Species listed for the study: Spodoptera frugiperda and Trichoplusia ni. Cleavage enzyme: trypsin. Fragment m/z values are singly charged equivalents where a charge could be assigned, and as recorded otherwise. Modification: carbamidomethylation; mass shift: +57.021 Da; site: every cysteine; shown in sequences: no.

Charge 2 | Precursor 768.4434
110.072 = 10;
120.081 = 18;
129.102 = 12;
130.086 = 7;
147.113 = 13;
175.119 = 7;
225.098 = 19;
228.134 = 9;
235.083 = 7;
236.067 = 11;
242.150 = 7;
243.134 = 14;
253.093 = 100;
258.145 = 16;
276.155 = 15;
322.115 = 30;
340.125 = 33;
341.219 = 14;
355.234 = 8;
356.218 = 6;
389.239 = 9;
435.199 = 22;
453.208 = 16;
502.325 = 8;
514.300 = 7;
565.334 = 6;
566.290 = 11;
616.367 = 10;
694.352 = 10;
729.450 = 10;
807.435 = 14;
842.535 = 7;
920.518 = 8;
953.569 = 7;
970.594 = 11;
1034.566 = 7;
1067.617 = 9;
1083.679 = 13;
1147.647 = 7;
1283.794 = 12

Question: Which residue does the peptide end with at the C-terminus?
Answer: Lysine, written K.

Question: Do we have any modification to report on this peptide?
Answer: None.

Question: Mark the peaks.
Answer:
| m/z | ion |
|---|---|
| 147.11 | y_1 +K |
| 276.16 | y_2 +E |
| 389.24 | y_3 +I |
| 502.33 | y_4 +L |
| 616.37 | y_5 +N |
| 729.45 | y_6 +L |
| 842.54 | y_7 +I |
| 970.59 | y_8 +Q |
| 1083.68 | y_9 +I |
| 1283.79 | y_11 +SL |
| 253.09 | b_2 +DH |
| 340.13 | b_3 +S |
| 453.21 | b_4 +L |
| 566.29 | b_5 +I |
| 694.35 | b_6 +Q |
| 807.44 | b_7 +I |
| 920.52 | b_8 +L |
| 1034.57 | b_9 +N |
| 1147.65 | b_10 +L |
| 129.10 | y_1-18 |
| 130.09 | y_1-17 |
| 258.15 | y_2-18 |
| 953.57 | y_8-17 |
| 235.08 | b_2-18 |
| 322.12 | b_3-18 |
| 435.20 | b_4-18 |
| 225.10 | a_2 |
| 228.13 | internal LN |
| 242.15 | internal IQ |
| 243.13 | internal IE |
| 341.22 | internal ILN |
| 355.23 | internal LIQ |
| 356.22 | internal LIE |
| 110.07 | imm(H) |

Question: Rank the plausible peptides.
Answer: DHSLIQILNLIEK (secure, 99%)

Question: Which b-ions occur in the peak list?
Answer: b2, b3, b4, b5, b6, b7, b8, b9 and b10.

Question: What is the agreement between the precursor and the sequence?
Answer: The expected m/z is 768.4432, making the error +0.2 ppm.

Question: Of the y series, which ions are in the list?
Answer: y1, y2, y3, y4, y5, y6, y7, y8, y9 and y11.

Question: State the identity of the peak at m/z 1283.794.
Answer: The peak at m/z 1283.794 is assigned to y_11, which represents the last 11 residues (SLIQILNLIEK), charge 1+.